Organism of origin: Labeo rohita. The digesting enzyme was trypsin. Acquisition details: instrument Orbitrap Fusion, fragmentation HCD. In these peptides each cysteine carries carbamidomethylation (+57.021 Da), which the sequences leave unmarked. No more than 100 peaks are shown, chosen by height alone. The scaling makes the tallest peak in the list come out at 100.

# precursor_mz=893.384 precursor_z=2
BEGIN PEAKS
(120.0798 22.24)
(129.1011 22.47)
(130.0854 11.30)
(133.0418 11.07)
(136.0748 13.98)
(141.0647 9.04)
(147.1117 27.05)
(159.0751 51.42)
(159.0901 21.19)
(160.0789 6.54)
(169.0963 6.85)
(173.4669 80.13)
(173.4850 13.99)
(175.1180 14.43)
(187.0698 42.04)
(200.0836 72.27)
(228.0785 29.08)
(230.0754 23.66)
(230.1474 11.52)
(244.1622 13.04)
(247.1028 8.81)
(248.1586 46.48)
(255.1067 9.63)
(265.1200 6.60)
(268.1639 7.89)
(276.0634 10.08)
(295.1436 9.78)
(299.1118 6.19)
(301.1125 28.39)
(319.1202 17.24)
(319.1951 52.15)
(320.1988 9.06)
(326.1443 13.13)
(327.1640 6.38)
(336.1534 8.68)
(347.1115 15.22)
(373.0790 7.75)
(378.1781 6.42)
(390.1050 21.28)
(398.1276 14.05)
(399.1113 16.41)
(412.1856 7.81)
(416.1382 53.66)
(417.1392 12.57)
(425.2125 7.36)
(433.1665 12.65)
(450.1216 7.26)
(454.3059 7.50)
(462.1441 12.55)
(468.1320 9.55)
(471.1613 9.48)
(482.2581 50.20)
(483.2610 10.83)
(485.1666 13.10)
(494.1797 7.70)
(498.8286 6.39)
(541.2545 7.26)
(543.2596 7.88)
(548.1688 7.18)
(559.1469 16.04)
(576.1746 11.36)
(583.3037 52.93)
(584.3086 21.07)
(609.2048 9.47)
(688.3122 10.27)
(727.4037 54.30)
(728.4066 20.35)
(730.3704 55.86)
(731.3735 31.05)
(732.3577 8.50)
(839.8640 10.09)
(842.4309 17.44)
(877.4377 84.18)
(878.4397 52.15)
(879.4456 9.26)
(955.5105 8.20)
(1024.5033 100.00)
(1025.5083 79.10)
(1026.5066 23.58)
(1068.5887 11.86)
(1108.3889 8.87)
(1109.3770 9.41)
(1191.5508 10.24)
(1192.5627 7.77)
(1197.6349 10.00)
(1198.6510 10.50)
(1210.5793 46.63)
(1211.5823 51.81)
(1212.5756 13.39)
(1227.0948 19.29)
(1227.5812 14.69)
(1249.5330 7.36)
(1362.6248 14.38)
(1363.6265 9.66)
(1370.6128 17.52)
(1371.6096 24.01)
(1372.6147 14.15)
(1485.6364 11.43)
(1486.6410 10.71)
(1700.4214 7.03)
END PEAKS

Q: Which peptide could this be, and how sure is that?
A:
1. DANDCWFFFTYATK	99%

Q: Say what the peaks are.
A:
| m/z | ion |
|---|---|
| 1024.5033 | y8 |
| 877.4377 | y7 |
| 1025.5083 | y8 isotope |
| 730.3704 | y6 |
| 416.1382 | b4 |
| 583.3037 | y5 |
| 319.1951 | y3 |
| 878.4397 | y7 isotope |
| 1211.5823 | y9 isotope |
| 159.0751 | a2 |
| 482.2581 | y4 |
| 1210.5793 | y9 |
| 248.1586 | y2 |
| 187.0698 | b2 |
| 731.3735 | y6 isotope |
| 301.1125 | b3 |
| 147.1117 | y1 |
| 1371.6096 | y10 isotope |
| 230.0754 | ND internal |
| 1026.5066 | y8 2nd isotope |
| 129.1011 | y1-H2O |
| 120.0798 | imm. F |
| 390.1050 | NDC internal |
| 159.0901 | imm. W |
| 584.3086 | y5 isotope |
| 1370.6128 | y10 |
| 319.1202 | CW-CO internal |
| 399.1113 | b4-NH3 |
| 559.1469 | b5-NH3 |
| 347.1115 | CW internal |
| 1372.6147 | y10 2nd isotope |
| 398.1276 | b4-H2O |
| 136.0748 | imm. Y |
| 1212.5756 | y9 2nd isotope |
| 417.1392 | b4 isotope |
| 462.1441 | DCW internal |
| 230.1474 | y2-H2O |
| 1485.6364 | y11 |
| 130.0854 | y1-NH3 |
| 133.0418 | imm. C(cam) |
| 483.2610 | y4 isotope |
| 1486.6410 | y11 isotope |
| 276.0634 | DC internal |
| 295.1436 | FF internal |
| 609.2048 | DCWF internal |
| 879.4456 | y7 2nd isotope |
| 320.1988 | y3 isotope |
| 336.1534 | TYA internal |
| 543.2596 | FFFT internal |
| 412.1856 | FTY internal |
| 494.1797 | CWF internal |
| 160.0789 | a2 isotope |

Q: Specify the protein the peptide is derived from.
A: Integrin beta (ROHU_014686, A0A498NS28), residues 654 to 667 (shared; other genes: 2).

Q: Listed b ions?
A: b2, b3 and b4.

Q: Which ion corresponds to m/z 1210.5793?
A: m/z 1210.5793 represents y9, namely the last 9 residues (WFFFTYATK), charge 1+.